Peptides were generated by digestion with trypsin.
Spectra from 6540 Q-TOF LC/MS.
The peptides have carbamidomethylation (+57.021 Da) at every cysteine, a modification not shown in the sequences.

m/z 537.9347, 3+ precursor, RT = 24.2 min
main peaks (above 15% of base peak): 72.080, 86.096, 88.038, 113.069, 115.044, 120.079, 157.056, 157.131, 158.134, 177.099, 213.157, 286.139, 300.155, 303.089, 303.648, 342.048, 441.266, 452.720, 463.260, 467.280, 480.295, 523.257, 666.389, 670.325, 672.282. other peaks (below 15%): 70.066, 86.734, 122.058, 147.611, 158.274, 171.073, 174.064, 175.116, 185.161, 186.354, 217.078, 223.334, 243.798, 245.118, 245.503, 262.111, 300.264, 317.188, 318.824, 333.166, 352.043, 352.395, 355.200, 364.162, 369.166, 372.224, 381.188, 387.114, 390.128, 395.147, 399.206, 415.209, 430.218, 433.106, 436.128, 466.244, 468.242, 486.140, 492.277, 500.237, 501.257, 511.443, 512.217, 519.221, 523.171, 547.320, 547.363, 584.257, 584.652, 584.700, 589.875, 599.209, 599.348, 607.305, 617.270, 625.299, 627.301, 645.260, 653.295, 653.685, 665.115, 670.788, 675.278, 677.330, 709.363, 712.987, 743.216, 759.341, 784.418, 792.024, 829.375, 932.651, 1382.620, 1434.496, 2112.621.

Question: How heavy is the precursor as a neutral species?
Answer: 1610.782 Da, calculated as (m/z − 1.00728) × 3.

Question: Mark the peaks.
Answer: 120.08: immonium F; 86.10: immonium L/I; 72.08: immonium V; 213.16: b2; 523.26: y5; 88.04: immonium D; 441.27: b4; 300.16: int. DAL; 670.33: y6; 466.24: y4; 625.30: b6-18; 245.12: y2-17; 175.12: y1; 500.24: y14^3; 829.38: b8; 1382.62: y13-17; 415.21: int. VLDS; 262.11: int. FGG; 185.16: a2; 653.30: y6-17

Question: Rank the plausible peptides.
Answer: {"IVLDSDDALFGGFSR": "very high"}